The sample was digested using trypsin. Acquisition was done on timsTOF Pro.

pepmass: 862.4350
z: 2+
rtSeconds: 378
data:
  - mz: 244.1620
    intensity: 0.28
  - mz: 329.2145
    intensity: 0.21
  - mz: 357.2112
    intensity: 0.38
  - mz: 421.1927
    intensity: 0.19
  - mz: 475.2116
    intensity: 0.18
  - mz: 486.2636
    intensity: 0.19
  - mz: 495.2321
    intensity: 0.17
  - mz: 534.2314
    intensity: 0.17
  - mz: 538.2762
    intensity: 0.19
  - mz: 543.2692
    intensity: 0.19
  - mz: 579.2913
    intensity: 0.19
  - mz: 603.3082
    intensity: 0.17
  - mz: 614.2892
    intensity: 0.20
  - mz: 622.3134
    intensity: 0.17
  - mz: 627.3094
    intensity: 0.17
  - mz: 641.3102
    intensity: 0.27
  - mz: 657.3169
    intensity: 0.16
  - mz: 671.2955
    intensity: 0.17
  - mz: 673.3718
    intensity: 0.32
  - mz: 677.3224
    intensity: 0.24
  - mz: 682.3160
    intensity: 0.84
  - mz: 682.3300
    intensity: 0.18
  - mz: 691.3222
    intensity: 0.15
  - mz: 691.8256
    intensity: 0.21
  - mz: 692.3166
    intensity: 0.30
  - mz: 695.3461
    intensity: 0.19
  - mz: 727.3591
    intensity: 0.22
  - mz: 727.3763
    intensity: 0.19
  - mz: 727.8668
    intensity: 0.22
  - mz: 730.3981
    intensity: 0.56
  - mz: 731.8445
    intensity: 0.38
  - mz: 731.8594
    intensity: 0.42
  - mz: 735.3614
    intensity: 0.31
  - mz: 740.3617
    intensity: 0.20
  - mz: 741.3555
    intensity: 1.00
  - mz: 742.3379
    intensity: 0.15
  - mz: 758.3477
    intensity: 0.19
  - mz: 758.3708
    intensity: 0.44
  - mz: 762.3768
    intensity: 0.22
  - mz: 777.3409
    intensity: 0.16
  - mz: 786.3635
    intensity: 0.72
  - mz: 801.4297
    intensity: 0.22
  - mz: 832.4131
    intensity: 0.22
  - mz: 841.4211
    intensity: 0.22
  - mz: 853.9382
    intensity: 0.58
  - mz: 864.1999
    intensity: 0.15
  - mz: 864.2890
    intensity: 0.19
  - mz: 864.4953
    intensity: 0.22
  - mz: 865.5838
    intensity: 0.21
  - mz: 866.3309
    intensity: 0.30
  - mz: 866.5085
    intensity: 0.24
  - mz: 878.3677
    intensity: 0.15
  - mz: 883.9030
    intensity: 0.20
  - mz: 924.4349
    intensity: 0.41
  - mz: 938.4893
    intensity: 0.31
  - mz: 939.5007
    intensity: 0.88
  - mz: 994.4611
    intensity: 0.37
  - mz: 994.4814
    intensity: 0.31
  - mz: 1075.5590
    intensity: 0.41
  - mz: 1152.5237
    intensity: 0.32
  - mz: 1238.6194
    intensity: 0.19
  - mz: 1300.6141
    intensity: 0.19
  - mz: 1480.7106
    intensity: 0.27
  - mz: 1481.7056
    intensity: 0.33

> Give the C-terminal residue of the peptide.
Lysine, K.

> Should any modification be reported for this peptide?
Modifications to report: none.

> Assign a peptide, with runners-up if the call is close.
VTGVEYHHAGTQTVPK
Conf.: 99%

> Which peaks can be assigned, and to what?
244.1620 [y2+], 673.3718 [y6+], 730.3981 [y7+], 801.4297 [y8+], 938.4893 [y9+], 1075.5590 [y10+], 538.2762 [y10++], 1238.6194 [y11+], 762.3768 [y14++], 357.2112 [b4+], 486.2636 [b5+], 786.3635 [b7+], 994.4814 [b9+], 1152.5237 [b11+], 691.3222 [b13++], 1480.7106 [b14+], 682.3300 [b13-H2O++], 731.8594 [b14-H2O++], 329.2145 [a4+], 758.3708 [a7+], 853.9382 [precursor-NH3++], 691.8256 [b13++ isotope], 1481.7056 [b14+ isotope]

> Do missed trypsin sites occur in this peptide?
The peptide contains none.